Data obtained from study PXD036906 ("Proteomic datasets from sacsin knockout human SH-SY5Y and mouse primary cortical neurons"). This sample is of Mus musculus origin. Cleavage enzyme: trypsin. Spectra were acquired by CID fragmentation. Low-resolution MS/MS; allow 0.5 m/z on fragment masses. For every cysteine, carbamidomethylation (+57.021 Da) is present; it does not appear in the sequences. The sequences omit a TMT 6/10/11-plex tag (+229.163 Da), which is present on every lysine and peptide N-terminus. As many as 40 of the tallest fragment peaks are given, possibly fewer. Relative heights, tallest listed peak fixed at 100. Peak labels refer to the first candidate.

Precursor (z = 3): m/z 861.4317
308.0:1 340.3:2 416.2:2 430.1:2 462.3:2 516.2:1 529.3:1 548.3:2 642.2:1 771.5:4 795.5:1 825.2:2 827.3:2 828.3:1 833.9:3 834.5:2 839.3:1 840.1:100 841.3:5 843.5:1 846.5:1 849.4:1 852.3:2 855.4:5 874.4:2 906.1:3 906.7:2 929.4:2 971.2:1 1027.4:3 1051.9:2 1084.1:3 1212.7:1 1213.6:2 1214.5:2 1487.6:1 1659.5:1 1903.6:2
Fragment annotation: y3²⁺ 340.3; y5²⁺ 462.3; y17²⁺ 1027.4; y18²⁺ 1084.1; b3 642.2; b4 771.5; b6 929.4; b12 1487.6; prec-H2O³⁺ 855.4
Proposed peptide: WLLEGTPSSASEGDEDM[Oxidation]RK (confident, 99%)
Modified residues: oxidation on M17
Chemical formula: C104[13C]8H178N26[15N]2O39S
Monoisotopic mass: 2581.2736 Da
Precursor mass error: -0.1 ppm
Intensity explained: 14%
Bond coverage: 8 of 18
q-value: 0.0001
Residues the ladder does not order: G5-T6, P7-E12, G13-D14, E15-D16, M17-K19